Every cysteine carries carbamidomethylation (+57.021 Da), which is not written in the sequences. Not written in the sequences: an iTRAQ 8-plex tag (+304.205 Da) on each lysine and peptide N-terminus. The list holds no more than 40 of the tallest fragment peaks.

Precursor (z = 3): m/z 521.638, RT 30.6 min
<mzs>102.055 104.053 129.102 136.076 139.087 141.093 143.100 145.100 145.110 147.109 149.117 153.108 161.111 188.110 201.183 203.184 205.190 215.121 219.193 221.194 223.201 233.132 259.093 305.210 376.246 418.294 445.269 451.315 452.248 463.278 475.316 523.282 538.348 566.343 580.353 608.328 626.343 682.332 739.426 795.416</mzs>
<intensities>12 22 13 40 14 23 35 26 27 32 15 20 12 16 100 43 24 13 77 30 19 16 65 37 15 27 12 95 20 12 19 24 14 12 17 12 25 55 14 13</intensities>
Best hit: M[Oxidation]AITLDFK (highly likely)
PTMs: oxidation on M1; Bonds covered: 3 of 7; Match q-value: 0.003; Neutral mass: 1561.892 Da; Stretches of unproven order: I3-F7
Peaks accounted for:
y1	451.315
b1	452.248
b2	523.282
Imm-M	104.053

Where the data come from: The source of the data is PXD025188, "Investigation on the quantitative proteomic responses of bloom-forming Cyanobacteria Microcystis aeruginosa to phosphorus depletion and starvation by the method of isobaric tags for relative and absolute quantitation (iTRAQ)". Sampled organism(s): Microcystis aeruginosa. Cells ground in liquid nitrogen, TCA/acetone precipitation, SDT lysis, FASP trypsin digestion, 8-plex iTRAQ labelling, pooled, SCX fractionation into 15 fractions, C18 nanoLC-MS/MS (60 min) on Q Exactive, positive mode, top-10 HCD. The proteins underwent trypsin digestion. MS/MS on Q Exactive HF, fragmentation by HCD.